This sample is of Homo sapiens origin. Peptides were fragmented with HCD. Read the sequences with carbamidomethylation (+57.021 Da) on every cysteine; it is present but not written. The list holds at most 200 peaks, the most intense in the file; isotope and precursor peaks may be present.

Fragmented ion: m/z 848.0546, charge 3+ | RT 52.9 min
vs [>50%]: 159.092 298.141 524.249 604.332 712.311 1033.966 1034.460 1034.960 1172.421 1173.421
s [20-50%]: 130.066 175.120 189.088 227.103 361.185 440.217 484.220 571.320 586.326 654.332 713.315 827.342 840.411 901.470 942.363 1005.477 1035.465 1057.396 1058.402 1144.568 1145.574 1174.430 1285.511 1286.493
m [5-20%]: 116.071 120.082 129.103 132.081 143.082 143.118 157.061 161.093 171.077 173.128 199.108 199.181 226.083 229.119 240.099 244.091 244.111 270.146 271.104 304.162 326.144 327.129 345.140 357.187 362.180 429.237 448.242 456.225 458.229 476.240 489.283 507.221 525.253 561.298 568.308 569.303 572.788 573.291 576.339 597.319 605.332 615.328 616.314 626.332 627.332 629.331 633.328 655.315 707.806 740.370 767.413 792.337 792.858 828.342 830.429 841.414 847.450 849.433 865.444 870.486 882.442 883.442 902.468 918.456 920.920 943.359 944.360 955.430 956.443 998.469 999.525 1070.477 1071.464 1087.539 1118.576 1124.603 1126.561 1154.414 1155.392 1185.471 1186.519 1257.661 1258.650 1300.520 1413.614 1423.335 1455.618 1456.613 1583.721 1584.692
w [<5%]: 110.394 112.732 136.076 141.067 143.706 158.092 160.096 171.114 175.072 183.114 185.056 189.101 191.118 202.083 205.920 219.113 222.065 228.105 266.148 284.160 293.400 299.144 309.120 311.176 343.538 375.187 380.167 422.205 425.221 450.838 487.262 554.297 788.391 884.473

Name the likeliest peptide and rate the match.
KTSSSLPEAWGLLDDDDGMYGER, very high, 99%

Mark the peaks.
136.076 -> immonium Y, 143.118 -> int GL-CO, 157.061 -> int SS-H2O, 158.092 -> y1-NH3, 159.092 -> b3^2, 161.093 -> int TS-CO, 171.077 -> int TS-H2O, 171.114 -> int GL, 175.072 -> int SS, 175.120 -> y1, 189.088 -> int TS, 199.108 -> int PE-CO, 227.103 -> int PE, 228.105 -> int PE 13C, 229.119 -> int LD, 244.111 -> int WG, 298.141 -> int PEA, 299.144 -> int PEA 13C, 304.162 -> y2, 361.185 -> y3, 375.187 -> int SSSL, 484.220 -> int PEAW, 507.221 -> y4-NH3, 524.249 -> y4, 525.253 -> y4 13C, 572.788 -> b11^2, 573.291 -> b11^2 13C, 576.339 -> a6, 586.326 -> b6-H2O, 604.332 -> b6, 605.332 -> b6 13C, 629.331 -> b12^2, 654.332 -> int PEAWGL, 712.311 -> y6, 713.315 -> y6 13C, 827.342 -> y7, 828.342 -> y7 13C, 830.429 -> b8, 901.470 -> b9, 902.468 -> b9 13C, 942.363 -> y8, 943.359 -> y8 13C, 944.360 -> y8 13C2, 1057.396 -> y9, 1058.402 -> y9 13C, 1087.539 -> b10, 1126.561 -> b11-H2O, 1144.568 -> b11, 1145.574 -> b11 13C, 1154.414 -> y10-H2O, 1155.392 -> y10-NH3, 1172.421 -> y10, 1173.421 -> y10 13C, 1174.430 -> y10 13C2, 1257.661 -> b12, 1285.511 -> y11, 1455.618 -> y13, 1456.613 -> y13 13C

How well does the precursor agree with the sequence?
Expected m/z 848.0516; deviation +3.5 ppm.

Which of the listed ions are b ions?
b3, b6, b8, b9, b10, b11 and b12.

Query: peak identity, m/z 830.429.
The peak at m/z 830.429 is the ion b8, which here means the first 8 residues (KTSSSLPE), charge 1+.

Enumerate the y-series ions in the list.
y1, y2, y3, y4, y6, y7, y8, y9, y10, y11 and y13.